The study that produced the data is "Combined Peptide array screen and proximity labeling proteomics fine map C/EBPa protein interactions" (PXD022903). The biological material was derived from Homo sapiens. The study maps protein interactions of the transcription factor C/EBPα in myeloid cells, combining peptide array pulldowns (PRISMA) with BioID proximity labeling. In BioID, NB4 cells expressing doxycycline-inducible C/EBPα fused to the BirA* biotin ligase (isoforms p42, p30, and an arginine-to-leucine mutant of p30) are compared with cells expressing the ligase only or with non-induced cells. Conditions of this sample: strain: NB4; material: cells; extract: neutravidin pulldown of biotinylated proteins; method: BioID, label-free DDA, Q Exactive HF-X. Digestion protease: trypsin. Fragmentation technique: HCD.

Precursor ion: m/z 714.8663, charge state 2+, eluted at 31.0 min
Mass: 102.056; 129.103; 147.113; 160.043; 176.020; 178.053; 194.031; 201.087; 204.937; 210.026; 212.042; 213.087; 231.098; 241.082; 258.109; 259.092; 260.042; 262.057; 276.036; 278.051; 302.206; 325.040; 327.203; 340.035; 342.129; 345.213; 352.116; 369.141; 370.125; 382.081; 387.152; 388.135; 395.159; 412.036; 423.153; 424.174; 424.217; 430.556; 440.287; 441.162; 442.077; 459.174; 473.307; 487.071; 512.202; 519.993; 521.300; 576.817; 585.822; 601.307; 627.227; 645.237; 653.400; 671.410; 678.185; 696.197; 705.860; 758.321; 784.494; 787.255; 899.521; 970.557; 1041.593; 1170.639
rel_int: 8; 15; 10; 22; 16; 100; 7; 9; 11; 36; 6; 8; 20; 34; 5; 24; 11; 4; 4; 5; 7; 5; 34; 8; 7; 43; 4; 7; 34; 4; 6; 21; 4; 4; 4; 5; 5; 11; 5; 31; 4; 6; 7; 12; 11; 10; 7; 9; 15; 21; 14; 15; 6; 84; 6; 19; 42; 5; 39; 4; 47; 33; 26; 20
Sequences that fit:
1. EEEAADLPTKPTK (99%)
Monoisotopic mass: 1427.7144 Da; Error: +2.6 ppm; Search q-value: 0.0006; Species: Homo sapiens; Precursor neutral mass: 1427.718 Da; Specificity: one end was not made by the enzyme
Matched peaks:
671.410 → y6
899.521 → y8
345.213 → y3
705.860 → prec-H2O 2+
784.494 → y7
327.203 → y3-H2O
241.082 → b2-H2O
370.125 → b3-H2O
970.557 → y9
441.162 → b4-H2O
1041.593 → y10
259.092 → b2
388.135 → b3
1170.639 → y11
231.098 → a2
645.237 → b6
129.103 → y1-H2O
585.822 → y11 2+
627.227 → b6-H2O
512.202 → b5-H2O
147.113 → y1
576.817 → y11-H2O 2+
201.087 → int EA
102.056 → a1
473.307 → y4
521.300 → y10 2+
387.152 → int EAAD
653.400 → y6-H2O
459.174 → b4
440.287 → int LPTK
258.109 → int AAD
758.321 → b7